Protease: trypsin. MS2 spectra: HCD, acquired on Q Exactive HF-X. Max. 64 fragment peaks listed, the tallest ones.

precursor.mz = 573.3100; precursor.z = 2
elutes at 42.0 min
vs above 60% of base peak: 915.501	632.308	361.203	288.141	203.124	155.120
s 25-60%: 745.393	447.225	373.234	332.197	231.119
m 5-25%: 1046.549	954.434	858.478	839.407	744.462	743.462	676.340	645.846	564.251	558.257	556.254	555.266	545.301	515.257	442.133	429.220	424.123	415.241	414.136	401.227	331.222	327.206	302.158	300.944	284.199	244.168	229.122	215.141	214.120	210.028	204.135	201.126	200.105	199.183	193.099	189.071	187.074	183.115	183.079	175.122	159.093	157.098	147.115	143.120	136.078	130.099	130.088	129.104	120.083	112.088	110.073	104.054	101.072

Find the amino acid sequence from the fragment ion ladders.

A neutral mass of 1144.605 Da follows from the precursor at m/z 573.3100 with charge 2+.

In the y series, reading runs from the C-terminus and begins at water plus a proton (19.018):
y1 147.115: +128.097 = K
y2 204.135: +57.020 = G
y 332.197: +128.062 = a mass that would fit Q, or A + G
y 447.225: +115.028 = maybe D
y 632.308: +185.083 = a mass that would fit A + N, or G + Q
y 745.393: +113.085 = L/I
y 858.478: +113.085 = L/I
y 915.501: +57.023 = G
y 1046.549: +131.048 = M
The whole peptide (MH+) lies 99.06 above the last y ion, matching V

b ions read from the N-terminal end; the starting point is a proton (1.007):
b2 231.119: +230.112 = a mass that would fit M + V
b3 288.141: +57.022 = G
b4 401.227: +113.086 = L/I

Partial sequence: VMGLL<gap 185.083><gap 115.028><gap 128.062>GK. I and L are not distinguished.

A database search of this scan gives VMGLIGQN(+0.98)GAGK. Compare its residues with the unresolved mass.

185.083 = GQ (calculated 185.080)
115.028 = N(+0.98) (calculated 115.027)
128.062 = GA (calculated 128.059)
Its calculated mass is 1144.591 Da, and the precursor gives 1144.605.

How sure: very high
What each peak is: 147.115 is y1, 204.135 is y2, 332.197 is y4, 447.225 is y5, 632.308 is y7, 745.393 is y8, 858.478 is y9, 915.501 is y10, 1046.549 is y11, 231.119 is b2, 288.141 is b3, 401.227 is b4, 129.104 is y1-H2O, 130.088 is y1-NH3, 558.257 is y6-NH3, 515.257 is y11-NH3²⁺, 203.124 is a2, 373.234 is a4, 189.071 is int(MG), 284.199 is int(GLI), 302.158 is int(MGL), 415.241 is int(MGLI), 101.072 is Imm-Q, 104.054 is Imm-M